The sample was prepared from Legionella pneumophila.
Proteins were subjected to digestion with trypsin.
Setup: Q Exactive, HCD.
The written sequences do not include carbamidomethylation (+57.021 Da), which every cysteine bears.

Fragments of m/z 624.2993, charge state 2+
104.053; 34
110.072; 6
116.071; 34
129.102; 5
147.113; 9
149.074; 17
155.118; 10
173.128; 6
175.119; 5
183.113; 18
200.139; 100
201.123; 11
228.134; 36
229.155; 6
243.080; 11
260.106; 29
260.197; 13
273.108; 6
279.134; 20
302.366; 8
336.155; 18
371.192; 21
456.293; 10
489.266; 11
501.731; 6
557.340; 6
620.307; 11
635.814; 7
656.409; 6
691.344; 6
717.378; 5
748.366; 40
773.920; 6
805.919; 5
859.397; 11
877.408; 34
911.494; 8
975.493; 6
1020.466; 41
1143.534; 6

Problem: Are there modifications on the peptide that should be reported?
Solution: Yes, it bears methylation on E3.

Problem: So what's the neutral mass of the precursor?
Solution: 1246.584 Da, calculated as (m/z − 1.00728) × 2.

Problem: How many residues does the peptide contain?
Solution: Number of residues: 11.

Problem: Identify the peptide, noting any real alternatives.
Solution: NLE[Methyl]EGAMNDLK - 90%

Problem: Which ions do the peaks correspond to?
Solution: 104.053: M immonium | 129.102: y1-18 | 147.113: y1 | 200.139: a2 | 228.134: b2 | 260.106: internal-GAM | 260.197: y2 | 273.108: internal-E[Methyl]E | 371.192: b3 | 489.266: y4 | 501.731: y9-18^2 | 620.307: y5 | 691.344: y6 | 748.366: y7 | 859.397: y8-18 | 877.408: y8 | 1020.466: y9

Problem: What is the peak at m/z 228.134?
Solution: It is b2 at m/z 228.134: the first 2 residues (NL), charge 1+.

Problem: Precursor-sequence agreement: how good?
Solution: The calculated m/z equals 624.3005; accordingly, the error equals -1.8 ppm.